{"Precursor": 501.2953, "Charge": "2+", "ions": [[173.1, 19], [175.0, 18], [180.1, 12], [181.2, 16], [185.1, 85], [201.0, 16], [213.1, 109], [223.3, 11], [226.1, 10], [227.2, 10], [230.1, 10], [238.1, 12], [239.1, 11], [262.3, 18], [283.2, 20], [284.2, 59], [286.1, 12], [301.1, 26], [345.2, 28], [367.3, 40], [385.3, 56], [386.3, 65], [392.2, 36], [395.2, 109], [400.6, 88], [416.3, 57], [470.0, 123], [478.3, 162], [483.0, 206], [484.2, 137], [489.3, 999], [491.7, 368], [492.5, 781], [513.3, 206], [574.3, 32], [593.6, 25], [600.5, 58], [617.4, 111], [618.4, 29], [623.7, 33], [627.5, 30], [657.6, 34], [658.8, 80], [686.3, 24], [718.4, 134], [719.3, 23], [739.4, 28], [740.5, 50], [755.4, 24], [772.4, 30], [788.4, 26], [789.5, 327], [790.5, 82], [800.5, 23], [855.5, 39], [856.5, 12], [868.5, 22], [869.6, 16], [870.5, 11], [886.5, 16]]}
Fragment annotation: 392.2: y4; 489.3: y5 +P; 617.4: y6 +Q; 718.4: y7 +T; 789.5: y8 +A; 395.2: y8(2+); 213.1: b2 +VL; 284.2: b3 +A; 385.3: b4 +T; 513.3: b5 +Q; 772.4: y8-NH3; 367.3: b4-H2O; 185.1: a2; 492.5: parent-H2O(2+); 618.4: y6 isotope; 719.3: y7 isotope; 790.5: y8 isotope
Putative peptide: VLATQPGPGR[Label:13C(6)]
How sure: 99%
Other contenders: n/a
Modifications: a heavy SILAC label on R10
Chemical formula: C37[13C]6H74N14O13
Precursor error: -0.1 ppm
Share of listed intensity explained: 61%
Cleavages seen: 5 of 9
Source protein: RRP12-like protein (RRP12, Q5JTH9)
Residues: 1129-1138
Taxon: Homo sapiens
Observed mass: 1000.576 Da

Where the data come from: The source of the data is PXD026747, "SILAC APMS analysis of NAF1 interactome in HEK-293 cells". The sample was obtained from Homo sapiens. Experimental condition: strain: Flp-In T-REx 293; material: cells; time: 3 h induction. Digestion: trypsin. The experiment used LTQ Orbitrap Elite as its mass spectrometer. MS2 resolution: low (0.5 m/z tolerance).